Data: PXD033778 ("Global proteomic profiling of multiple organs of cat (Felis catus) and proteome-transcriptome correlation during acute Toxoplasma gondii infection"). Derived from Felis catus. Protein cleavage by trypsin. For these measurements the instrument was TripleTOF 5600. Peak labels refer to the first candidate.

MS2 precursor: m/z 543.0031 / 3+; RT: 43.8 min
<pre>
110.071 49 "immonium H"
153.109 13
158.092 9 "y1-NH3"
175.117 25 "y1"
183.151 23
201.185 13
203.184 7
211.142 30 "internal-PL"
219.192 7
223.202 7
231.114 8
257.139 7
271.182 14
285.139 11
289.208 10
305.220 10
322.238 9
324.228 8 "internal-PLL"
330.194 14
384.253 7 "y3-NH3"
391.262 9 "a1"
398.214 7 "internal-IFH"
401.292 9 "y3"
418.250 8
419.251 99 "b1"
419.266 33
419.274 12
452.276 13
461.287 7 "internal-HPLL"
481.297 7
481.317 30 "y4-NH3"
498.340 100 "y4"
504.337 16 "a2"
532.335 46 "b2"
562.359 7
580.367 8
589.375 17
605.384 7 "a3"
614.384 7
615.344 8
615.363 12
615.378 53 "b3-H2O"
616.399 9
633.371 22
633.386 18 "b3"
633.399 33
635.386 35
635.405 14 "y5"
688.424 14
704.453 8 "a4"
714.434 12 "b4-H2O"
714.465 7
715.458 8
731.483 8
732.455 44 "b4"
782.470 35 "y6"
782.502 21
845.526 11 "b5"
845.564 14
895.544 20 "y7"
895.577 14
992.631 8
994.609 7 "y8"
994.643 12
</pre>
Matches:
1. [iTRAQ8plex]-NITVIFHPLLR - 99%
PTMs: an iTRAQ 8-plex tag on the N-terminus | Share of listed intensity explained: 58% | Backbone bonds with an ion: 9 of 10 | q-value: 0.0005 | Protein match: Exocyst complex component Sec8 (EXOC4, A0ABI7WRG9) | Location: 496-506 | Measured neutral mass: 1625.987 Da